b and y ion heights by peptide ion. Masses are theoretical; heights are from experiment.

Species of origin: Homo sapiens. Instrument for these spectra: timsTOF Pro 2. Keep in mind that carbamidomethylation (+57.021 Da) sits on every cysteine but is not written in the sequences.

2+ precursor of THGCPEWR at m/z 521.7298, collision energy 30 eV
296.1353 [40%] (b3)
456.1660 [39%] (b4)
587.2936 [54%] (y4)
682.2614 [14%] (b6)
747.3243 [61%] (y5)
804.3458 [100%] (y6)

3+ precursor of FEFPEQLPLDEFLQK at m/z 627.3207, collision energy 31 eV
424.1867 [100%] (b3)
495.2687 [99%] (y8 2+)
535.3239 [66%] (y4)
551.8108 [82%] (y9 2+)
650.2820 [61%] (b5)
778.3406 [50%] (b6)
779.3934 [52%] (y6)
891.4247 [70%] (b7)
892.4775 [50%] (y7)
988.4775 [74%] (b8)
989.5302 [80%] (y8)

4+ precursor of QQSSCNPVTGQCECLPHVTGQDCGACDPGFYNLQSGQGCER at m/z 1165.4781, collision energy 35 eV
649.2722 [59%] (y5)
793.3257 [73%] (y7)
806.8622 [83%] (y14 2+)
901.3832 [79%] (b8)
921.3843 [46%] (y8)
1092.4670 [72%] (b19 2+)
1148.5114 [100%] (y10)

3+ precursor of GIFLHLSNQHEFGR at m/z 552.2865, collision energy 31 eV
318.1812 [62%] (b3)
323.1588 [16%] (y5 2+)
379.2088 [70%] (y3)
431.2653 [16%] (b4)
444.2096 [34%] (y7 2+)
487.7256 [48%] (y8 2+)
508.2514 [79%] (y4)
544.2676 [58%] (y9 2+)
568.3242 [18%] (b5)
612.7971 [100%] (y10 2+)
645.3104 [98%] (y5)
669.3391 [38%] (y11 2+)
681.4083 [16%] (b6)
712.3595 [25%] (b12 2+)
742.8733 [46%] (y12 2+)
768.4403 [17%] (b7)
773.3689 [7%] (y6)
882.4832 [11%] (b8)
887.4119 [24%] (y7)
974.4438 [87%] (y8)
1010.5418 [23%] (b9)
1087.5280 [73%] (y9)
1224.5868 [12%] (y10)

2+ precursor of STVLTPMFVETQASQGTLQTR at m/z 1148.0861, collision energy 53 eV
276.1666 [37%] (y2)
288.1554 [55%] (b3)
401.2395 [59%] (b4)
404.2252 [36%] (y3)
502.2871 [100%] (b5)
517.3093 [71%] (y4)
599.3399 [25%] (b6)
618.3569 [24%] (y5)
675.3784 [31%] (y6)
730.3804 [24%] (b7)
803.4370 [28%] (y7)
877.4488 [16%] (b8)
890.4690 [78%] (y8)
961.5062 [31%] (y9)
976.5172 [16%] (b9)
1089.5647 [25%] (y10)
1105.5598 [20%] (b10)
1190.6124 [26%] (y11)
1206.6075 [15%] (b11)
1319.6550 [35%] (y12)
1418.7234 [20%] (y13)
1565.7919 [3%] (y14)

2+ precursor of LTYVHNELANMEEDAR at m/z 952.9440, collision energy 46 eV
246.1561 [83%] (y2)
378.2024 [53%] (b3)
614.3297 [32%] (b5)
619.2682 [34%] (y5)
728.3726 [41%] (b6)
857.4152 [32%] (b7)
864.3516 [44%] (y7)
935.3887 [55%] (y8)
970.4993 [100%] (b8)
1048.4728 [32%] (y9)
1291.5583 [54%] (y11)

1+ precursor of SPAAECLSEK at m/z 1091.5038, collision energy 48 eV
616.2396 [6%] (b6)
636.3021 [74%] (y5)
729.3236 [68%] (b7)
765.3447 [38%] (y6)
816.3557 [100%] (b8)
836.3818 [29%] (y7)
907.4189 [24%] (y8)
945.3982 [42%] (b9)

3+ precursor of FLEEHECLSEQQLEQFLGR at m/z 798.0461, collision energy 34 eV
232.1404 [14%] (y2)
261.1598 [8%] (b2)
310.6794 [11%] (y5 2+)
345.2245 [11%] (y3)
390.2024 [12%] (b3)
431.7427 [13%] (y7 2+)
473.1922 [23%] (b7 2+)
492.2929 [30%] (y4)
495.7720 [16%] (y8 2+)
519.2449 [11%] (b4)
529.7342 [9%] (b8 2+)
559.8013 [13%] (y9 2+)
573.2502 [9%] (b9 2+)
620.3515 [43%] (y5)
624.3226 [14%] (y10 2+)
637.7715 [20%] (b10 2+)
656.3038 [11%] (b5)
667.8386 [29%] (y11 2+)
701.8008 [37%] (b11 2+)
724.3806 [6%] (y12 2+)
749.3940 [83%] (y6)
765.8301 [100%] (b12 2+)
785.3464 [24%] (b6)
822.3721 [21%] (b13 2+)
862.4781 [60%] (y7)
886.8934 [30%] (b14 2+)
937.4467 [20%] (y15 2+)
945.3771 [19%] (b7)
950.9227 [20%] (b15 2+)
990.5367 [55%] (y8)
1001.9680 [7%] (y16 2+)
1024.4569 [10%] (b16 2+)
1058.4612 [23%] (b8)
1066.4893 [9%] (y17 2+)
1080.9990 [9%] (b17 2+)
1118.5953 [11%] (y9)
1145.4932 [16%] (b9)
1247.6378 [6%] (y10)
1274.5358 [13%] (b10)
1334.6699 [7%] (y11)
1402.5944 [16%] (b11)
1530.6530 [5%] (b12)

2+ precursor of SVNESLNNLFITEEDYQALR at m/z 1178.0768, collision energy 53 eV
288.2030 [50%] (y2)
430.1932 [72%] (b4)
650.3621 [72%] (y5)
765.3890 [93%] (y6)
894.4316 [60%] (y7)
971.4792 [30%] (b9)
1023.4742 [100%] (y8)
1124.5219 [48%] (y9)
1237.6060 [35%] (y10)
1384.6743 [50%] (y11)
1497.7584 [72%] (y12)

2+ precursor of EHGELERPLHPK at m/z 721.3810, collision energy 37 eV
381.2245 [100%] (y3)
591.3613 [51%] (y5)
747.4624 [69%] (y6)
851.4006 [42%] (b7)
876.5050 [57%] (y7)
948.4534 [73%] (b8)
989.5891 [87%] (y8)
1061.5375 [68%] (b9)
1118.6317 [73%] (y9)
1175.6531 [18%] (y10)
1198.5963 [36%] (b10)

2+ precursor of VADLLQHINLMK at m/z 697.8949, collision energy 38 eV
286.1397 [55%] (b3)
391.2374 [46%] (y3)
505.2803 [60%] (y4)
618.3643 [40%] (y5)
755.4233 [66%] (y6)
777.4254 [12%] (b7)
883.4818 [30%] (y7)
996.5659 [36%] (y8)
1004.5524 [100%] (b9)
1117.6365 [42%] (b10)
1224.6769 [39%] (y10)

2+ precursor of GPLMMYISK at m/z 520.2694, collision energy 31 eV
234.1448 [38%] (y2)
268.1656 [38%] (b3)
347.2289 [33%] (y3)
399.2061 [57%] (b4)
510.2922 [100%] (y4)
641.3327 [18%] (y5)
772.3732 [71%] (y6)
806.3939 [23%] (b7)
885.4573 [43%] (y7)

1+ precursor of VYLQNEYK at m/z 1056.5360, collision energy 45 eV
439.2187 [49%] (y3)
553.2617 [57%] (y4)
681.3203 [100%] (y5)
747.3672 [61%] (b6)
794.4043 [8%] (y6)
910.4305 [25%] (b7)
957.4677 [61%] (y7)